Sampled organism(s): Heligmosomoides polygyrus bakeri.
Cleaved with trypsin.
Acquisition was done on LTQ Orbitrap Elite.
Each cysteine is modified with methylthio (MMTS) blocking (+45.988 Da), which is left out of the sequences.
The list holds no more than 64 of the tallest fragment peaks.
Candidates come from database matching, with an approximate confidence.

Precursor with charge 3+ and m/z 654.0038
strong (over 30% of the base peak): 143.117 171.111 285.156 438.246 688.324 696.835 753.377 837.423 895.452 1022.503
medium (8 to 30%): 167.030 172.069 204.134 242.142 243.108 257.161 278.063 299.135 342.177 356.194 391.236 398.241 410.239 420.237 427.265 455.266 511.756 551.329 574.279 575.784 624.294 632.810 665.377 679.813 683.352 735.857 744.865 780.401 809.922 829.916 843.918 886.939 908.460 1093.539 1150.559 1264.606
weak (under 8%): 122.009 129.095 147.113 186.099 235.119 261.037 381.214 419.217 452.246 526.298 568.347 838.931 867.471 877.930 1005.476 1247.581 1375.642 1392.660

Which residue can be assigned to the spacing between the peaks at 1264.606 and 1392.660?
Delta = 128.054; match: glutamine (Q) (residue mass 128.059).

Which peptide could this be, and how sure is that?
AVNGLLQNGANAGDNLPHGK (near certain)

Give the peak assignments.
143.117	a(2)
147.113	y(1)
171.111	b(2)
204.134	y(2)
235.119	internal PH
243.108	internal QN
257.161	a(3)
285.156	b(3)
342.177	b(4)
356.194	internal LQN
398.241	internal NGLL
419.217	y(8)++
420.237	y(4)-H2O
427.265	a(5)
438.246	y(4)
455.266	b(5)
511.756	y(10)++
551.329	y(5)
568.347	b(6)
575.784	y(12)++
624.294	y(13)-NH3++
632.810	y(13)++
665.377	y(6)
688.324	y(14)-NH3++
696.835	y(14)++
744.865	y(15)-NH3++
753.377	y(15)++
780.401	y(7)
809.922	y(16)++
829.916	y(17)-NH3++
837.423	y(8)
867.471	b(9)
886.939	y(18)-NH3++
895.452	y(18)++
908.460	y(9)
1005.476	y(10)-NH3
1022.503	y(10)
1093.539	y(11)
1150.559	y(12)
1247.581	y(13)-NH3
1264.606	y(13)
1375.642	y(14)-NH3
1392.660	y(14)

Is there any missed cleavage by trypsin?
The peptide contains none.

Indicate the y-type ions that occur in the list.
y1, y2, y4, y5, y6, y7, y8, y9, y10, y11, y12, y13, y14, y15, y16 and y18.